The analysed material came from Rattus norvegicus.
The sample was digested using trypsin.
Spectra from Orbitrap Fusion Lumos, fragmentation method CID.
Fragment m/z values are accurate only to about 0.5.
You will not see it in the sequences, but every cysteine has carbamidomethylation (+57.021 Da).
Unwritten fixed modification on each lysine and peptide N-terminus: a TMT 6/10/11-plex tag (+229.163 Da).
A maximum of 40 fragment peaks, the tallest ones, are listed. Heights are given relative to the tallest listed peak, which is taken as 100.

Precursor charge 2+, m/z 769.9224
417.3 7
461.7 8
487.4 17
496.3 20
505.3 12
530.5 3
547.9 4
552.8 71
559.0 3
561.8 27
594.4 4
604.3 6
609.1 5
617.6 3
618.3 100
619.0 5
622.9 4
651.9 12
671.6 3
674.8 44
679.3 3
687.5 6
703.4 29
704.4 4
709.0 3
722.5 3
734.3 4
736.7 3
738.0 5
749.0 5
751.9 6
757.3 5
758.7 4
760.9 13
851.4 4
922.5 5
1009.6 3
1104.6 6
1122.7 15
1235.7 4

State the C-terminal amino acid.
Aspartate, symbol D.

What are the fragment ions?
417.3 y4 | 496.3 b7-18^2+ | 505.3 b7^2+ | 530.5 y5 | 552.8 b8-18^2+ | 561.8 b8^2+ | 594.4 b3 | 618.3 b9^2+ | 674.8 b10^2+ | 703.4 b11^2+ | 722.5 b4 | 760.9 precursor-18^2+ | 851.4 b5 | 922.5 b6 | 1009.6 b7 | 1104.6 b8-18 | 1122.7 b8 | 1235.7 b9

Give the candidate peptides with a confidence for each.
QHVQEASILLGD [99%]

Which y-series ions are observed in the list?
y4 and y5.

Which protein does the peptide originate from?
Exosome complex component RRP41 (Exosc4, D4A4Y0), residues 234 to 245; the same sequence is also encoded elsewhere (other genes: 1).

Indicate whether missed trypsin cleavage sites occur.
Missed sites: 0.

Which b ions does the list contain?
b3, b4, b5, b6, b7, b8, b9, b10 and b11.